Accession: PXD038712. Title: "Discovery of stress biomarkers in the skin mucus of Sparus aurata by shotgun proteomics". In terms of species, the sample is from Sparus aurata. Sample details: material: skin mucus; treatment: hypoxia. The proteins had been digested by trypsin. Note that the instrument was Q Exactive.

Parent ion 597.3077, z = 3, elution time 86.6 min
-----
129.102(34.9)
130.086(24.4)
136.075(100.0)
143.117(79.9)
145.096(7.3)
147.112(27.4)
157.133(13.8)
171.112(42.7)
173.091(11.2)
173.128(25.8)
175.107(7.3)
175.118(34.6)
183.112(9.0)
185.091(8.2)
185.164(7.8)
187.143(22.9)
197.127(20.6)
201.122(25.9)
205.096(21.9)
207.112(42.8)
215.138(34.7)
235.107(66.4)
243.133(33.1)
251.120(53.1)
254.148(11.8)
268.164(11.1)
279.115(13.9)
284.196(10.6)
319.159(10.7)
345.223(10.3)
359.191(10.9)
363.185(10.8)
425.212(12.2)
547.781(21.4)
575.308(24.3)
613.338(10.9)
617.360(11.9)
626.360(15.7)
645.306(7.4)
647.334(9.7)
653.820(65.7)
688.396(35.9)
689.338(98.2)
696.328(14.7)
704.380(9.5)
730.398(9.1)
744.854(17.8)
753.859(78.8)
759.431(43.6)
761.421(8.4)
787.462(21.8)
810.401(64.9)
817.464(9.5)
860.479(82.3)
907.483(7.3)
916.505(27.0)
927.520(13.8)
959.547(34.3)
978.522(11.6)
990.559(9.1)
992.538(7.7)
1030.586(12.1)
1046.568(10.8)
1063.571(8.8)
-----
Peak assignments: 175.118 [y1 +R], 425.212 [y3 +SY], 696.328 [y6 +AAE], 547.781 [y9^2+ +RLE], 653.820 [y11^2+ +PD], 689.338 [y12^2+ +A], 753.859 [y13^2+ +E], 810.401 [y14^2+ +L], 171.112 [b2 +GI], 284.196 [b3 +L], 645.306 [y11-NH3^2+], 744.854 [y13-H2O^2+], 143.117 [a2], 136.075 [Imm-Y]
Top hit: GILEAPDRLEAAESYR
Conf.: very strong
Precursor mass error: +0.4 ppm; Share of listed intensity explained: 39%; Species: Sparus aurata; Neutral mass: 1788.901 Da